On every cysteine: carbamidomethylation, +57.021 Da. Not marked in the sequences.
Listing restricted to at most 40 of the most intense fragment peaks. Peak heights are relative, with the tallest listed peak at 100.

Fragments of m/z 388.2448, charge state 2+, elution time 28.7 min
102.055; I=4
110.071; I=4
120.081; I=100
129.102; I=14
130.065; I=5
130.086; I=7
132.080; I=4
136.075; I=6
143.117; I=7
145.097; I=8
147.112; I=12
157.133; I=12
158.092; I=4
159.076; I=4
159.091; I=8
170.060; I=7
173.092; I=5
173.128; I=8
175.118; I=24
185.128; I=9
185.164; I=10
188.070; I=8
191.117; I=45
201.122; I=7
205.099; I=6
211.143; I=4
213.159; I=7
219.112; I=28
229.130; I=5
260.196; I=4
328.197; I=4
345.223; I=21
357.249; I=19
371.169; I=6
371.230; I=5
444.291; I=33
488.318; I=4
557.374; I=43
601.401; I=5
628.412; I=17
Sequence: FAIVVAR (confidence 99%)
PTMs: none
Error: -0.2 ppm
Intensity explained: 68%
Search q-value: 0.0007
Observed mass: 774.475 Da
Residues whose order the peaks leave open: V5-A6
Fragment assignments: 120.081: immonium F, 191.117: a_2, 557.374: y_5, 444.291: y_4, 219.112: b_2, 175.118: y_1, 345.223: y_3, 628.412: y_6, 157.133: int. AI-CO, 185.164: int. IV-CO, 185.128: int. AI, 213.159: int. IV, 229.130: y_2-NH3, 158.092: y_1-NH3, 328.197: y_3-NH3

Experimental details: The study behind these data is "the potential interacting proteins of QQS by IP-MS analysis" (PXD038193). The sample was sourced from Arabidopsis thaliana. The study looks for proteins that interact with QQS in Arabidopsis anthers at flower stages 12-15. Anthers from plants overexpressing tagged QQS (35S:QQS-Flag or 35S:QQS-GFP) and from wild type were immunoprecipitated with anti-FLAG or anti-GFP and analysed by MS. Wild type serves as the background control for each tag. Conditions of this sample: material: anthers; time: flower stage 12-15; genotype: QQS overexpression (35S:QQS-GFP); extract: anti-GFP immunoprecipitation. The protease here was trypsin. Precursors were fragmented using HCD; instrument: LTQ.